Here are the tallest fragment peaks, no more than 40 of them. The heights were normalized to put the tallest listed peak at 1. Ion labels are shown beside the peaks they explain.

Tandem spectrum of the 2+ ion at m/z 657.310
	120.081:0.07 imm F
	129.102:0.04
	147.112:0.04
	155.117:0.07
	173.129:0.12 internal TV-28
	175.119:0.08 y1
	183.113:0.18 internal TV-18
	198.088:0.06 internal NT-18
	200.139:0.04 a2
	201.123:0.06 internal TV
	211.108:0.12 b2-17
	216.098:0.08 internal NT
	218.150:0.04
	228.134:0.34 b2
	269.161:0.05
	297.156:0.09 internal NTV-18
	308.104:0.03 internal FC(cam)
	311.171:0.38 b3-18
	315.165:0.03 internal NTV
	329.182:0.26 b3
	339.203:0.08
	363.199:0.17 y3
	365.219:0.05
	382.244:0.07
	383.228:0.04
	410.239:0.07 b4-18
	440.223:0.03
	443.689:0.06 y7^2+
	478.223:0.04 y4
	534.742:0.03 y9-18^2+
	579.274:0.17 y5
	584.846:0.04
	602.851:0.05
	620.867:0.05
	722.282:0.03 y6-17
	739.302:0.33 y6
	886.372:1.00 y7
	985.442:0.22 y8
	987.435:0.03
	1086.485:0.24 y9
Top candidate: LNTVFC(cam)TDTSR, probability 0.99
Molecular formula: C54H88N16O20S | Monoisotopic mass: 1312.6082 Da | Bonds covered: 8 of 10 | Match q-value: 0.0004 | Neutral mass: 1312.605 Da | Order not shown by the fragments: L1-N2, T9-S10

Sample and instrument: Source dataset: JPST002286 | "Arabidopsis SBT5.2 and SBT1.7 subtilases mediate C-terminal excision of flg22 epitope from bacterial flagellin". Apoplastic fluid or o-chlorophenol-extracted culture medium proteins (or gel pieces) reduced with TCEP, alkylated, Lys-C/trypsin digested, C18 desalted; flagellin digests extracted without trypsin. Nano-LC C18, Q Exactive DDA, HCD top10. Recorded for this sample: organism: Arabidopsis thaliana; strain: Columbia; material: native 2D gel piece of submerged culture medium; genotype: wild type; medium: B5 liquid medium with 1% sucrose; extract: in-gel Lys-C/trypsin digest. The sample was digested using trypsin. Which instrument and fragmentation? Q Exactive and HCD.